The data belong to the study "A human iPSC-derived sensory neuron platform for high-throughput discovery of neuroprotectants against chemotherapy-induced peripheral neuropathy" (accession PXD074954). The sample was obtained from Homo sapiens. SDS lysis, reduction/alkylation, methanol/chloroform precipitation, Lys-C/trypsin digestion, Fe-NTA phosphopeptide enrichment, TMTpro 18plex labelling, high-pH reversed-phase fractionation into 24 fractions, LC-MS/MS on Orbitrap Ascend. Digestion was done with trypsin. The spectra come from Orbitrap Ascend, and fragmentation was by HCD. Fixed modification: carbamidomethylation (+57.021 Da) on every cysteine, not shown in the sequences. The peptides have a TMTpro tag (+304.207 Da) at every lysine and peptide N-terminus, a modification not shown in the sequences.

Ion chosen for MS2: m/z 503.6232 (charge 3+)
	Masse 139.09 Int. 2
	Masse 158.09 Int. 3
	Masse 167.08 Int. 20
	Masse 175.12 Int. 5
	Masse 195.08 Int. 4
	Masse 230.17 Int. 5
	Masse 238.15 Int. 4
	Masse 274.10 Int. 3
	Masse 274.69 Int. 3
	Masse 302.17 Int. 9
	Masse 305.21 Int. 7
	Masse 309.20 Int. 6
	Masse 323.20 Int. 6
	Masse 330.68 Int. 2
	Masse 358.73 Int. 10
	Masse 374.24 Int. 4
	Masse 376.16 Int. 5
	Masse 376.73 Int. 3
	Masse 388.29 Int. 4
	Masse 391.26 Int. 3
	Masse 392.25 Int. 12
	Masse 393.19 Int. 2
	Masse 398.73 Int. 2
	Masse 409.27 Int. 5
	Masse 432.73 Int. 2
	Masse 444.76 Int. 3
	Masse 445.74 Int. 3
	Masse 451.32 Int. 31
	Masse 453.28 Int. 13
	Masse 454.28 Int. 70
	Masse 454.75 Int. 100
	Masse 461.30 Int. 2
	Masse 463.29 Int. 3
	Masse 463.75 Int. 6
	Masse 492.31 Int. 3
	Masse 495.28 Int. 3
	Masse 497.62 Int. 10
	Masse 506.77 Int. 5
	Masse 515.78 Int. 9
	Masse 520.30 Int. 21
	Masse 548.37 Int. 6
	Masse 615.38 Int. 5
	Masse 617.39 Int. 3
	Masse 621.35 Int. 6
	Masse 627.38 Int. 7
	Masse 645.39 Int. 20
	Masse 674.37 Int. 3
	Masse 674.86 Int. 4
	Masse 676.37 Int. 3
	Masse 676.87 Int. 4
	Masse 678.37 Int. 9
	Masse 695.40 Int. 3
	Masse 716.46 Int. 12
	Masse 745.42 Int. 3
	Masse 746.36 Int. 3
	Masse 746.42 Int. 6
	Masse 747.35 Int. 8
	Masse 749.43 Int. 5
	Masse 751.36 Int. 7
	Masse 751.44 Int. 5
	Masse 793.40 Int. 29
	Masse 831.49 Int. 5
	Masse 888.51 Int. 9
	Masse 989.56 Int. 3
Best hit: SQTGDVS[Dehydrated]PK (highly likely)
Mods: dehydration on S7
Precursor error: -0.9 ppm
Matched intensity: 33%
Bond coverage: 8 of 8
Protein: Arf-GAP with SH3 domain, ANK repeat and PH domain-containing protein 1 (ASAP1, Q9ULH1)
Position in protein: 1002-1010
Protein's organism: Homo sapiens
Order taken from the database: none
Fragment ions:
	Masse 139.09 Int. 2 = unknown
	Masse 158.09 Int. 3 = unknown
	Masse 167.08 Int. 20 = unknown
	Masse 175.12 Int. 5 = unknown
	Masse 195.08 Int. 4 = unknown
	Masse 230.17 Int. 5 = unknown
	Masse 238.15 Int. 4 = unknown
	Masse 274.10 Int. 3 = internal TGD
	Masse 274.69 Int. 3 = y2²⁺
	Masse 302.17 Int. 9 = unknown
	Masse 305.21 Int. 7 = tag ion
	Masse 309.20 Int. 6 = y3²⁺
	Masse 323.20 Int. 6 = unknown
	Masse 330.68 Int. 2 = unknown
	Masse 358.73 Int. 10 = y4²⁺
	Masse 374.24 Int. 4 = unknown
	Masse 376.16 Int. 5 = unknown
	Masse 376.73 Int. 3 = unknown
	Masse 388.29 Int. 4 = unknown
	Masse 391.26 Int. 3 = unknown
	Masse 392.25 Int. 12 = b1
	Masse 393.19 Int. 2 = unknown
	Masse 398.73 Int. 2 = unknown
	Masse 409.27 Int. 5 = unknown
	Masse 432.73 Int. 2 = unknown
	Masse 444.76 Int. 3 = y6²⁺
	Masse 445.74 Int. 3 = unknown
	Masse 451.32 Int. 31 = y1
	Masse 453.28 Int. 13 = unknown
	Masse 454.28 Int. 70 = unknown
	Masse 454.75 Int. 100 = unknown
	Masse 461.30 Int. 2 = unknown
	Masse 463.29 Int. 3 = unknown
	Masse 463.75 Int. 6 = unknown
	Masse 492.31 Int. 3 = a2
	Masse 495.28 Int. 3 = y7²⁺
	Masse 497.62 Int. 10 = precursor-H2O³⁺
	Masse 506.77 Int. 5 = unknown
	Masse 515.78 Int. 9 = unknown
	Masse 520.30 Int. 21 = b2
	Masse 548.37 Int. 6 = y2
	Masse 615.38 Int. 5 = unknown
	Masse 617.39 Int. 3 = y3
	Masse 621.35 Int. 6 = b3
	Masse 627.38 Int. 7 = unknown
	Masse 645.39 Int. 20 = unknown
	Masse 674.37 Int. 3 = unknown
	Masse 674.86 Int. 4 = unknown
	Masse 676.37 Int. 3 = unknown
	Masse 676.87 Int. 4 = unknown
	Masse 678.37 Int. 9 = b4
	Masse 695.40 Int. 3 = unknown
	Masse 716.46 Int. 12 = y4
	Masse 745.42 Int. 3 = unknown
	Masse 746.36 Int. 3 = unknown
	Masse 746.42 Int. 6 = unknown
	Masse 747.35 Int. 8 = unknown
	Masse 749.43 Int. 5 = unknown
	Masse 751.36 Int. 7 = unknown
	Masse 751.44 Int. 5 = unknown
	Masse 793.40 Int. 29 = b5
	Masse 831.49 Int. 5 = y5
	Masse 888.51 Int. 9 = y6
	Masse 989.56 Int. 3 = y7